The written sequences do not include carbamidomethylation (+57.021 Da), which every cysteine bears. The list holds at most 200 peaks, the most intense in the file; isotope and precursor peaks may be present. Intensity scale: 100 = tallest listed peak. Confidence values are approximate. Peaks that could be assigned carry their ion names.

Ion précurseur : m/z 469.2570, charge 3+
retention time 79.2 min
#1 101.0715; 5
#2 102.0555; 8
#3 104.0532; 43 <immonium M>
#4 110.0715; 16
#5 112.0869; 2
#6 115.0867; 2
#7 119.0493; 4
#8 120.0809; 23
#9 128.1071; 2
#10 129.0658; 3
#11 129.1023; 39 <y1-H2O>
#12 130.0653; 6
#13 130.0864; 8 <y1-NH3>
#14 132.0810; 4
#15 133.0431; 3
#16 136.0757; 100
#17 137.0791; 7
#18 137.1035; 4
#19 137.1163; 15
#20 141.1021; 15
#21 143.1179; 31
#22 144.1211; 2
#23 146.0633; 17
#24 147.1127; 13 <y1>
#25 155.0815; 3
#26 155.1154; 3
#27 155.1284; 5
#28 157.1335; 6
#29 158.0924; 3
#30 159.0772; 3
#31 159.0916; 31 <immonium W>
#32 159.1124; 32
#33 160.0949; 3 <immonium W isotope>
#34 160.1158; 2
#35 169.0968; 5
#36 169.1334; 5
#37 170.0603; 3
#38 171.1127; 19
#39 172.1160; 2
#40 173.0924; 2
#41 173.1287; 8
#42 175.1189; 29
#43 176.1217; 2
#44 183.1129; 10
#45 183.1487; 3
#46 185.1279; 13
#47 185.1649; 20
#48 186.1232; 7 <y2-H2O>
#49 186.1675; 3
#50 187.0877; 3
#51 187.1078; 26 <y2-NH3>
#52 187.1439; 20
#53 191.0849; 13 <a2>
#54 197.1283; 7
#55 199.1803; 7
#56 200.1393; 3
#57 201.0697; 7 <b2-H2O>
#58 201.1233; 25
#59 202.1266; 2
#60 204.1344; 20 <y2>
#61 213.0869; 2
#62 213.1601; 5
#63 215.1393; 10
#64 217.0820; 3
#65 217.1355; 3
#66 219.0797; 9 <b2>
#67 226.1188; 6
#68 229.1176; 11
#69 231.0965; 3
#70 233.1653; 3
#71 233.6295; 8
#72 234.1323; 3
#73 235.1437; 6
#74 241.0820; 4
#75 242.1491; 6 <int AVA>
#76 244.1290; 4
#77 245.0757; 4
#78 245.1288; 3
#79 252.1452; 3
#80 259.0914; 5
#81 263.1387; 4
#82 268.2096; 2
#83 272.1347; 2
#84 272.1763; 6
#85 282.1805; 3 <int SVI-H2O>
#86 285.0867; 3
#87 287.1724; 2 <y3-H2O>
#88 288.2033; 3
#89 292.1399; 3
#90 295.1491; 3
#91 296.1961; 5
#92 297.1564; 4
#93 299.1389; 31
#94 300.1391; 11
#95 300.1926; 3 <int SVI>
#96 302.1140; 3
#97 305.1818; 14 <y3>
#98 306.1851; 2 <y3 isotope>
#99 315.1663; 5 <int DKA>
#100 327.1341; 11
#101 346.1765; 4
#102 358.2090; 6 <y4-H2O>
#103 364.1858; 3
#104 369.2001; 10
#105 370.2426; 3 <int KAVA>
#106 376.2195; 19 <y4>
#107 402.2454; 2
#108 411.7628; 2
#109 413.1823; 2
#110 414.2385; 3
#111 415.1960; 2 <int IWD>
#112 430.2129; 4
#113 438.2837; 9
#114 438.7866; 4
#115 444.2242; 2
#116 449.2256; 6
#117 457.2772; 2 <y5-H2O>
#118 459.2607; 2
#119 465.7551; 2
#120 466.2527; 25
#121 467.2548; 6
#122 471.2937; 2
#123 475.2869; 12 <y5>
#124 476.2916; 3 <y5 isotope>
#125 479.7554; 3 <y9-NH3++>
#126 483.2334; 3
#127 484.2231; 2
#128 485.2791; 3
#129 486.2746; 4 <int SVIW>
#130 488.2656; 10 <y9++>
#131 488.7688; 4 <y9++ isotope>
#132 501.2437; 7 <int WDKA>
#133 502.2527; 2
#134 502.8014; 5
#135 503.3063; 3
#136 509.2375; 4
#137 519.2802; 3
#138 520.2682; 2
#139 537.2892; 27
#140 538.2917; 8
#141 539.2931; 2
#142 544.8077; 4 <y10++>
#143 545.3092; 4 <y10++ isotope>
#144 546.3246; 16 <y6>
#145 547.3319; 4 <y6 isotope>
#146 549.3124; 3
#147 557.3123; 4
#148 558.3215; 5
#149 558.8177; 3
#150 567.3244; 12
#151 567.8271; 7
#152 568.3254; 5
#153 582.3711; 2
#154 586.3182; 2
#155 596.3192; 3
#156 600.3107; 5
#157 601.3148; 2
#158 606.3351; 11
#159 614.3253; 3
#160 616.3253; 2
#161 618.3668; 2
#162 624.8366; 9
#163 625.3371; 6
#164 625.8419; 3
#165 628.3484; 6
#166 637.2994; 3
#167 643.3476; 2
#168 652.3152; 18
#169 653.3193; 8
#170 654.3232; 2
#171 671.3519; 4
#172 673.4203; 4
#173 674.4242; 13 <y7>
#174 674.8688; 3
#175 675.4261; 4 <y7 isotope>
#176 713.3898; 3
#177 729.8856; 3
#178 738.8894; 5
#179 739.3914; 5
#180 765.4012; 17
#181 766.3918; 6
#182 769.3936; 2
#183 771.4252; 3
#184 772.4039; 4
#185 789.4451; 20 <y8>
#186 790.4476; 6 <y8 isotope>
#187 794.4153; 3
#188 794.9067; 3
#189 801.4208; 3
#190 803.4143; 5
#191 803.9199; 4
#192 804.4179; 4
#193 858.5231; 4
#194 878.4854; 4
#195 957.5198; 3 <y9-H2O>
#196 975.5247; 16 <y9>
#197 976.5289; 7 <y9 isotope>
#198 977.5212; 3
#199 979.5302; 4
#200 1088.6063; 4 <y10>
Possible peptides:
1. MSVIWDKAVATGK: 99%
Molecular formula: C63H104N16O18S | Error: +4.0 ppm | Source protein: Dihydropyrimidinase-related protein 3 (DPYSL3, Q14195) | Residues: 362-374 | Observed mass: 1404.749 Da | Order not shown by the fragments: M1-S2

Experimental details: Sample: Homo sapiens. Conditions of this sample: material: breast tumour tissue (FFPE) spiked with super-SILAC mix. Protease for the digest: trypsin. Method used for fragmentation: HCD.